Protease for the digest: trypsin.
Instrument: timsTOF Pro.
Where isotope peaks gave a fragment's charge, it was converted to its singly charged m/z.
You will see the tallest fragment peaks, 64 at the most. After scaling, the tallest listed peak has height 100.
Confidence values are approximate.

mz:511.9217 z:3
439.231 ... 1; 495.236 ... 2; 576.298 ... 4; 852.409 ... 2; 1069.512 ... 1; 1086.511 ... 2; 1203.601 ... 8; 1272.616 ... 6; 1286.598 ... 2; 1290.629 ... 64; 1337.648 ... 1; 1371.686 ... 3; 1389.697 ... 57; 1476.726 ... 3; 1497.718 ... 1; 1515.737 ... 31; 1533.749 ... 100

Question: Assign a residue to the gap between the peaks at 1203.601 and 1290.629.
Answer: It works out to 87.028, which fits serine (S) (residue mass 87.032).

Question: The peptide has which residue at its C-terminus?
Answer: The residue is lysine (K).

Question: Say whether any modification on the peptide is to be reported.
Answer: Yes: hydroxyisobutyrylation on K5.

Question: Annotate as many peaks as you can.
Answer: 439.231 (int SK[hydroxyisobutyryl]H); 495.236 (y8²⁺); 576.298 (y5); 852.409 (y7); 1086.511 (b9); 1203.601 (y9); 1272.616 (y10-H2O); 1286.598 (b11); 1290.629 (y10); 1371.686 (y11-H2O); 1389.697 (y11); 1476.726 (y12); 1533.749 (parent)

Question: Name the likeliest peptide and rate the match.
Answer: GSVSK[hydroxyisobutyryl]HEFQAETK
Probability correct: 90%